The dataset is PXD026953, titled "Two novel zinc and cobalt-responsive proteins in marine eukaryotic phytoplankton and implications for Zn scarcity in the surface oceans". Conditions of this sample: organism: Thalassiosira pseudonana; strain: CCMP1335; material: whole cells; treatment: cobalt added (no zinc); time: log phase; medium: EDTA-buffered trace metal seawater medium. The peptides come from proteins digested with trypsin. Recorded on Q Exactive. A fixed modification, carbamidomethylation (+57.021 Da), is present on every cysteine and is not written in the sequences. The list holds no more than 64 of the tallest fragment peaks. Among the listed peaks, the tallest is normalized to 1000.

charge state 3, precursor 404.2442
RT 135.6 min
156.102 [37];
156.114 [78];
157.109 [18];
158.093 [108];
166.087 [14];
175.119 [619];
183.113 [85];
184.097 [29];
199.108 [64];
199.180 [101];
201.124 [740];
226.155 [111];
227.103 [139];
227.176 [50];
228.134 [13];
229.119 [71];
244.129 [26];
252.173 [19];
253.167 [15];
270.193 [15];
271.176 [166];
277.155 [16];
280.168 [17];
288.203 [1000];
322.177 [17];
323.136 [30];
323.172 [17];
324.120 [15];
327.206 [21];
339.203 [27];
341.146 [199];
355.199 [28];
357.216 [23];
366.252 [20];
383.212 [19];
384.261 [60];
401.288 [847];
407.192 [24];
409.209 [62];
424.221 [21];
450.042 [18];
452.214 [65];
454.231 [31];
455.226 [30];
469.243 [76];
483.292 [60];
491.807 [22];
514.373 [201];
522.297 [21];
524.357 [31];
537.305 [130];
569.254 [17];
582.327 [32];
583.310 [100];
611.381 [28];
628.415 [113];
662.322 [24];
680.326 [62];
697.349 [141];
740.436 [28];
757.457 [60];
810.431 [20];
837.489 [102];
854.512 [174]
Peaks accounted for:
m/z 175.119: y1
m/z 288.203: y2
m/z 401.288: y3
m/z 514.373: y4
m/z 628.415: y5
m/z 757.457: y6
m/z 854.512: y7
m/z 491.807: y8 2+
m/z 229.119: b2
m/z 357.216: b3
m/z 583.310: b5
m/z 697.349: b6
m/z 810.431: b7
m/z 157.109: y1-H2O
m/z 158.093: y1-NH3
m/z 270.193: y2-H2O
m/z 271.176: y2-NH3
m/z 384.261: y3-NH3
m/z 740.436: y6-NH3
m/z 837.489: y7-NH3
m/z 483.292: y8-NH3 2+
m/z 339.203: b3-H2O
m/z 680.326: b6-NH3
m/z 201.124: a2
m/z 199.108: internal PE-CO
m/z 199.180: internal LL-CO
m/z 226.155: internal KP
m/z 227.103: internal PE
m/z 227.176: internal LL
m/z 228.134: internal NL
m/z 323.136: internal PEN-H2O
m/z 341.146: internal PEN
m/z 355.199: internal KPE
m/z 454.231: internal PENL
m/z 469.243: internal KPEN
Match: DLKPENLLLR (98%)
Formula: C54H95N15O16
Theoretical neutral mass: 1209.7081 Da
Explained intensity: 86%
Measured neutral mass: 1209.711 Da